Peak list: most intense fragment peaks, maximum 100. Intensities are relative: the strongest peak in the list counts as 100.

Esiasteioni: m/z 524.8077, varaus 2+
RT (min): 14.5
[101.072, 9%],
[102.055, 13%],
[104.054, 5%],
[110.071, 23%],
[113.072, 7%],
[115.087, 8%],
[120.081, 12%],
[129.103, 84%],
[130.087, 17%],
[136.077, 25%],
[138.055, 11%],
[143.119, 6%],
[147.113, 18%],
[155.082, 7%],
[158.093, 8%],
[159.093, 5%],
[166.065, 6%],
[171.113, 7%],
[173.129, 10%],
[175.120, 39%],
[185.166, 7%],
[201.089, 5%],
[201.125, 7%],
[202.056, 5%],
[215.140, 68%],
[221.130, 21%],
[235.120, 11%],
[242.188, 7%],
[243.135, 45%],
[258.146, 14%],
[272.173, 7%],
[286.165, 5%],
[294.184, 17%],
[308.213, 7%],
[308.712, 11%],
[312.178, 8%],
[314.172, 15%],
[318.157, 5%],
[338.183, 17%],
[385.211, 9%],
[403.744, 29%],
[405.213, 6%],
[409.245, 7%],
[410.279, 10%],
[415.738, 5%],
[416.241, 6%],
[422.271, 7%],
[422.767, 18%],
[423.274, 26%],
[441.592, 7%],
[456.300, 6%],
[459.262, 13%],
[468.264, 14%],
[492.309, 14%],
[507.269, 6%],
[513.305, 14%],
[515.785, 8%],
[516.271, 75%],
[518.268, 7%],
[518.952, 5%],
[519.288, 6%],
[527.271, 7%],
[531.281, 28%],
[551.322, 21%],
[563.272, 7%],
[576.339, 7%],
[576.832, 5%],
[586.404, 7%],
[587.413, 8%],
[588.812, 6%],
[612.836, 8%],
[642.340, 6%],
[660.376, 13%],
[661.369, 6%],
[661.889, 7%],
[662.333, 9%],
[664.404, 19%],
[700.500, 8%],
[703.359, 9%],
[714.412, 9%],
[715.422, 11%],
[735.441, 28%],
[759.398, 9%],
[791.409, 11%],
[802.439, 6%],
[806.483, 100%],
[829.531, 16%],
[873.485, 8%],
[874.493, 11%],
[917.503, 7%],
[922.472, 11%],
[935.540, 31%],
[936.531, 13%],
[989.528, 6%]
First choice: LEAAIKEFK, 99%
Formula: C49H81N11O14; Calculated monoisotopic mass: 1047.5964 Da; Matched intensity: 39%; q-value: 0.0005; Source protein: ATP synthase subunit alpha (atpA, A0A8S0W1Q7); Position in protein: 494-502; Taxon: Acididesulfobacillus acetoxydans; Neutral mass: 1047.601 Da; Stretches of unproven order: K6-E7
Fragment assignments: 806.483 [y7] | 129.103 [y1-H2O] | 215.140 [a2] | 243.135 [b2] | 403.744 [y7++] | 735.441 [y6] | 551.322 [y4] | 664.404 [y5] | 147.113 [y1] | 130.087 [y1-NH3] | 294.184 [y2] | 314.172 [b3] | 468.264 [y8++] | 459.262 [y8-H2O++] | 102.055 [imm E] | 120.081 [imm F] | 385.211 [b4] | 917.503 [y8-H2O] | 405.213 [y3-H2O]

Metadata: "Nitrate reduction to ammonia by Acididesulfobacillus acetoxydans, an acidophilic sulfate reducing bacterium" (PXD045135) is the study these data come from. Source species: Acididesulfobacillus acetoxydans. Sample conditions: strain: DSM 29876; material: cells; medium: anoxic basal medium with glycerol and yeast extract; time: mid-exponential phase; treatment: sulfate as electron acceptor (20 mM sulfate). The proteins had been digested by trypsin. Note that the data were acquired on Orbitrap Exploris 480 with HCD fragmentation.